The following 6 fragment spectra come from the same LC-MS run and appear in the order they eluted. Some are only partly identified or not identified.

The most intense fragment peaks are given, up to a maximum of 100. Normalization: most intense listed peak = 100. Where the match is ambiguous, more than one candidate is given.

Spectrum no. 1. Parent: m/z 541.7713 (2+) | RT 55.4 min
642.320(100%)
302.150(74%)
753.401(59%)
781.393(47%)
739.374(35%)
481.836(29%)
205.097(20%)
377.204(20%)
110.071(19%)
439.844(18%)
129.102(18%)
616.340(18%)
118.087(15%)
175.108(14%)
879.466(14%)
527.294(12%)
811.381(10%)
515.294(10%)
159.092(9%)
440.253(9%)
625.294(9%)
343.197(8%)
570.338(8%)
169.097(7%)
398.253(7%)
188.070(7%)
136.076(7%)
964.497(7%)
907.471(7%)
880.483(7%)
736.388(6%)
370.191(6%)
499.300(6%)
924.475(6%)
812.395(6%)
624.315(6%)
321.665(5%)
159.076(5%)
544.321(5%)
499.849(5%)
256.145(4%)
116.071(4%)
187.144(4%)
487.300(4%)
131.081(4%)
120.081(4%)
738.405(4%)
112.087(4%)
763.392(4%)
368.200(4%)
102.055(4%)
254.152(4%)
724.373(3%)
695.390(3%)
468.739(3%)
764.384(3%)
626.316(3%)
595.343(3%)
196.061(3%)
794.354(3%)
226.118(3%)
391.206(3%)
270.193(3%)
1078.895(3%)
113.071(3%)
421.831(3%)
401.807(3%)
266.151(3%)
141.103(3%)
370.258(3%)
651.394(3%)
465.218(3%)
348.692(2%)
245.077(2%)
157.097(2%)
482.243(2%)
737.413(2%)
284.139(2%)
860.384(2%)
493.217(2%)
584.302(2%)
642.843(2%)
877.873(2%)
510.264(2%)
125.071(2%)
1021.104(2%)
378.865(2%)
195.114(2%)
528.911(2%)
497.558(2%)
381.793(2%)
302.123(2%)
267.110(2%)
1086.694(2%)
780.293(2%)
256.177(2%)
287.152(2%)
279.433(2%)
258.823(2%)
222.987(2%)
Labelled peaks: 102.055 immonium E, 110.071 immonium H, 112.087 immonium R-NH3, 131.081 a(2), 159.076 b(2), 159.092 immonium W, 205.097 y(1), 254.152 b(3)-H2O, 284.139 y(2)-H2O, 302.150 y(2), 391.206 b(7)^2, 487.300 a(5), 515.294 b(5), 753.401 a(7), 763.392 b(7)-H2O, 781.393 b(7), 794.354 y(6)-NH3, 811.381 y(6), 924.475 y(7)
Candidates: {"GTISREHPW": "near certain"}
Molecular formula: C48H71N15O14
Error: -2.3 ppm
Intensity explained: 34%
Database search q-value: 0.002

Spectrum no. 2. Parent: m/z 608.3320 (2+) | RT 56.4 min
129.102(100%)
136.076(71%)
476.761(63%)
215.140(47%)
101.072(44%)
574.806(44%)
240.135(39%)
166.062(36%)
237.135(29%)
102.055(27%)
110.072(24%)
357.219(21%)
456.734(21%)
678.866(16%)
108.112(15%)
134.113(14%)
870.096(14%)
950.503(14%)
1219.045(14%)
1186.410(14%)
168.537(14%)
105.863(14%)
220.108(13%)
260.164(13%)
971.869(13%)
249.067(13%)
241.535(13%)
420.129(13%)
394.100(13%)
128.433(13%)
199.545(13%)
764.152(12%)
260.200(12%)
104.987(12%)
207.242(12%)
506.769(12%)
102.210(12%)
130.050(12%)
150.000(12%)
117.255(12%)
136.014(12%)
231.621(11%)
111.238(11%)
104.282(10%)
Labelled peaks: none made
Candidates: unknown

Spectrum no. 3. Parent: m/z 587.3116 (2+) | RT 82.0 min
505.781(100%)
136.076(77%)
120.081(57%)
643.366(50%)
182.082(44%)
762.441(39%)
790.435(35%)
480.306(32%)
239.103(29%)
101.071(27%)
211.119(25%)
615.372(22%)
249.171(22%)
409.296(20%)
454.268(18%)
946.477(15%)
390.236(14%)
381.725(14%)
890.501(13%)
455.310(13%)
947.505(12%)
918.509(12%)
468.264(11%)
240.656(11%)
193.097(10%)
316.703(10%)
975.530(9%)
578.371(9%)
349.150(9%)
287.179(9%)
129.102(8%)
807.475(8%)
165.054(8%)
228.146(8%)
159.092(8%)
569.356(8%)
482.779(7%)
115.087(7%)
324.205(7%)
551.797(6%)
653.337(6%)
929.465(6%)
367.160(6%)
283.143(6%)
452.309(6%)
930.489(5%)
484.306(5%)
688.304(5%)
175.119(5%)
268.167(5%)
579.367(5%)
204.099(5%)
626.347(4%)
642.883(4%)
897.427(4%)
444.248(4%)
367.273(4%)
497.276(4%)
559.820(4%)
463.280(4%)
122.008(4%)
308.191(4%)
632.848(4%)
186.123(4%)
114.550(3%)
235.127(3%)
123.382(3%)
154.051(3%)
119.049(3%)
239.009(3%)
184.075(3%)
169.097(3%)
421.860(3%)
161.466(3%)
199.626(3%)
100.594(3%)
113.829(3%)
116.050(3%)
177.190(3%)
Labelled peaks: 101.071 immonium Q, 120.081 immonium F, 136.076 immonium Y, 182.082 y(1), 211.119 b(2)-NH3, 228.146 b(2), 239.103 y(2), 240.656 b(4)-NH3^2, 249.171 b(4)^2, 324.205 b(3)-NH3, 349.150 y(3)-H2O, 367.160 y(3), 468.264 b(7)^2, 480.306 b(4)-NH3, 551.797 y(8)^2, 643.366 b(5)-NH3, 790.435 b(6)-NH3, 807.475 b(6), 918.509 b(7)-NH3, 929.465 y(7)-NH3, 946.477 y(7), 975.530 b(8)-NH3
Candidates: {"ARLRYFQGY": "near certain"}
Molecular formula: C55H80N16O13
Error: -0.4 ppm
Intensity explained: 51%
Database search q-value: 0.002

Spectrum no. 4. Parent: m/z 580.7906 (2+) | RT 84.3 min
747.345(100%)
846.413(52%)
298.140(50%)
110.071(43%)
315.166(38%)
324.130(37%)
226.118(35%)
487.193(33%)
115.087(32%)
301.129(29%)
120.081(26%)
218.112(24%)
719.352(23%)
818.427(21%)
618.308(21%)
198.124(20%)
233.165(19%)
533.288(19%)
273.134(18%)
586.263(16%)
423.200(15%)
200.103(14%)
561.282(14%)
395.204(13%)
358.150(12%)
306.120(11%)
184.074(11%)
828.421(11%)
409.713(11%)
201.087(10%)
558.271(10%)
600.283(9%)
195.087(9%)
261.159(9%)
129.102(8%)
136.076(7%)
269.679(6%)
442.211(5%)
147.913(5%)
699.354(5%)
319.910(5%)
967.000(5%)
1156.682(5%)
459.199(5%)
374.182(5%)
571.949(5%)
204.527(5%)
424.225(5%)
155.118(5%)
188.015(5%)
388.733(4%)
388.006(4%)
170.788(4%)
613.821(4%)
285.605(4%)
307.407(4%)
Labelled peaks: 110.071 immonium H, 120.081 immonium F, 136.076 immonium Y, 195.087 int HG, 198.124 int PQ-CO, 200.103 y(2)-H2O, 201.087 y(2)-NH3, 218.112 y(2), 226.118 int PQ, 233.165 a(2), 261.159 b(2), 273.134 int YH-CO, 298.140 y(3)-NH3, 301.129 int YH, 306.120 int HGE-H2O, 315.166 y(3), 324.130 int HGE, 358.150 int YHG, 374.182 b(6)^2, 423.200 int HGEV, 424.225 b(3), 487.193 int YHGE, 533.288 a(4), 561.282 b(4), 618.308 b(5), 719.352 y(7)-H2O, 747.345 b(6), 846.413 b(7)
Candidates: {"FIYHGEVPQA": "near certain"}
Molecular formula: C55H77N13O15
Error: +0.4 ppm
Intensity explained: 75%
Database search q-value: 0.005

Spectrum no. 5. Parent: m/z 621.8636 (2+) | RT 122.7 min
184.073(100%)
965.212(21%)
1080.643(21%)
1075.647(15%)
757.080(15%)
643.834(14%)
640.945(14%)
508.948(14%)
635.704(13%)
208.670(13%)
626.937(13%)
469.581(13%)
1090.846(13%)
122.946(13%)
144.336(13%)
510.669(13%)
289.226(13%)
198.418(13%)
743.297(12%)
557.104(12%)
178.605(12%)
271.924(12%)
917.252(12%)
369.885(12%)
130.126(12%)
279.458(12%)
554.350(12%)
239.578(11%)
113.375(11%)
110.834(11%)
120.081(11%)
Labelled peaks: none made
Candidates: unassigned

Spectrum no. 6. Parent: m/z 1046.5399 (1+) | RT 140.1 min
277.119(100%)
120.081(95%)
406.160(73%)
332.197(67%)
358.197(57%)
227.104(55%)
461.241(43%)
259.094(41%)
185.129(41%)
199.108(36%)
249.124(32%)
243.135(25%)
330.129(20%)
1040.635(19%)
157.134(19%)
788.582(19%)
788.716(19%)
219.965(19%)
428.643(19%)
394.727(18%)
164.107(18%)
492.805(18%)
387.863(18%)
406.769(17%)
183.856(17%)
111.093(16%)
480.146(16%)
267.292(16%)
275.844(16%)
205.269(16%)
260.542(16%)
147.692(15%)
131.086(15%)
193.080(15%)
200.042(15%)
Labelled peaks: 120.081 immonium F, 157.134 a(2), 185.129 b(2), 243.135 y(2)-H2O, 332.197 b(3), 358.197 y(3), 406.160 int FEE, 461.241 b(4)
Candidates: {"ALFEEVPEL": "very likely"}
Molecular formula: C49H75N9O16
Error: -0.5 ppm
Intensity explained: 40%
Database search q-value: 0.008

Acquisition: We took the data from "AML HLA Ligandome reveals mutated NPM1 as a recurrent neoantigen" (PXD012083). The origin of the sample is Homo sapiens. Conditions of this sample: material: peripheral blood mononuclear cells; clinical group: acute myeloid leukemia; extract: HLA-bound peptides (immunoprecipitation). Sample preparation did not include digestion with a protease. The experiment used HCD for fragmentation.